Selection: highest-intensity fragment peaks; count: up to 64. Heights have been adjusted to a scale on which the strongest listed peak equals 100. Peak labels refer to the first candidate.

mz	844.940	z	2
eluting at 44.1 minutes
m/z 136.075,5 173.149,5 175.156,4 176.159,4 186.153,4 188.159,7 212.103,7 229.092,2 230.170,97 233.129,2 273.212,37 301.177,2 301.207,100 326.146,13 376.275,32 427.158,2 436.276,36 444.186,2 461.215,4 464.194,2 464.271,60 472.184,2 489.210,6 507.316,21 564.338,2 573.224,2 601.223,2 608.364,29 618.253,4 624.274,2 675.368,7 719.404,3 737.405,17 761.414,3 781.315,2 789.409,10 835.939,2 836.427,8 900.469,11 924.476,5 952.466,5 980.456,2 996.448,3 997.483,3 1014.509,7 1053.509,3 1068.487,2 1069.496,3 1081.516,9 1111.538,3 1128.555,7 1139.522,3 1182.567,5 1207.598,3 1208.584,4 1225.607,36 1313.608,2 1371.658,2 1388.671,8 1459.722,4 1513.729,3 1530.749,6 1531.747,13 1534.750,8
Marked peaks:
- Y immonium, 136.075
- internal PN, 212.103
- internal NN, 229.092
- whole tag, 230.170
- a1, 273.212
- b1, 301.207
- internal PNN, 326.146
- y1, 376.275
- a2, 436.276
- b2, 464.271
- internal YPNN, 489.210
- y2, 507.316
- y3, 608.364
- internal PNNYE, 618.253
- b4, 675.368
- y4, 737.405
- a5, 761.414
- b5, 789.409
- precursor-H2O²⁺, 835.939
- precursor-NH3²⁺, 836.427
- y5, 900.469
- a6, 924.476
- b6, 952.466
- y6-NH3, 997.483
- y6, 1014.509
- b7, 1081.516
- y7-NH3, 1111.538
- y7, 1128.555
- b8, 1182.567
- y8-H2O, 1207.598
- y8-NH3, 1208.584
- y8, 1225.607
- b9, 1313.608
- y9, 1388.671
Putative IDs:
1) (tmt)-AYPNNYETMK(tmt) 0.99
Elemental formula: C70[13C]8H119N15[15N]2O22S
Calculated monoisotopic mass: 1687.8645 Da
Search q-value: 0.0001
Order not fixed by the main ion series: none

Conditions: Species in the dataset: Homo sapiens and Mus musculus. Protease: trypsin. Peptides were fragmented with HCD.